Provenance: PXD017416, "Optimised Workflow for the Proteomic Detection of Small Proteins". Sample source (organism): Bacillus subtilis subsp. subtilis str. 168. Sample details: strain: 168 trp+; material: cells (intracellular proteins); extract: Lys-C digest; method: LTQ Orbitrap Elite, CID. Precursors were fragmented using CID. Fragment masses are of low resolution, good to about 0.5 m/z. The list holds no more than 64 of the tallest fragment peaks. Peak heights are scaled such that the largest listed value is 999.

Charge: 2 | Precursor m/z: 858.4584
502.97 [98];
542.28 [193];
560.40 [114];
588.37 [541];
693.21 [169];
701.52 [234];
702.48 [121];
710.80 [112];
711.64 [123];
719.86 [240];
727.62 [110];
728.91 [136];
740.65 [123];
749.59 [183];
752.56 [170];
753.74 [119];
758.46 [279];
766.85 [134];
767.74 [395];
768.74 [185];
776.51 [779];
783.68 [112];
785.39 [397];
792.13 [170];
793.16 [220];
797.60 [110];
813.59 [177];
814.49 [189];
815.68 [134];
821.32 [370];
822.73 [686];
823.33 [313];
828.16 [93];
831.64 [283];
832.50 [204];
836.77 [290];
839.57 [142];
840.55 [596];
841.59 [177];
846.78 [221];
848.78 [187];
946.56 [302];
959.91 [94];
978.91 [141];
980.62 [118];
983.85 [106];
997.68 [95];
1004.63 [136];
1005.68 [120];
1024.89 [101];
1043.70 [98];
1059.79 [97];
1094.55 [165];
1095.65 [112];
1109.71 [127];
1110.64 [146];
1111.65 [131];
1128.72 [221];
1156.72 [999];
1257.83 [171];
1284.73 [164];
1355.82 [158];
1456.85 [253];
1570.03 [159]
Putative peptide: SLGSNTPINMIRATLQ - 99%
Modifications: none | Calculated mass: 1714.9036 Da | Mass error: -0.8 ppm | Share of listed intensity explained: 36% | From protein: Small ribosomal subunit protein uS5 (rpsE, P21467) | Species: Bacillus subtilis | Observed mass: 1714.902 Da | Peptide ends: one end was not made by the enzyme | Stretches of unproven order: S1-L2, G3-N5
Fragment matches: 588.37 = y5, 701.52 = y6, 832.50 = y7, 946.56 = y8, 1059.79 = y9, 1156.72 = y10, 1257.83 = y11, 758.46 = y14++, 560.40 = b6, 1128.72 = b11, 1284.73 = b12, 1355.82 = b13, 1456.85 = b14, 1570.03 = b15, 785.39 = b15++, 814.49 = y7-H2O, 542.28 = b6-H2O, 1110.64 = b11-H2O, 702.48 = y6 isotope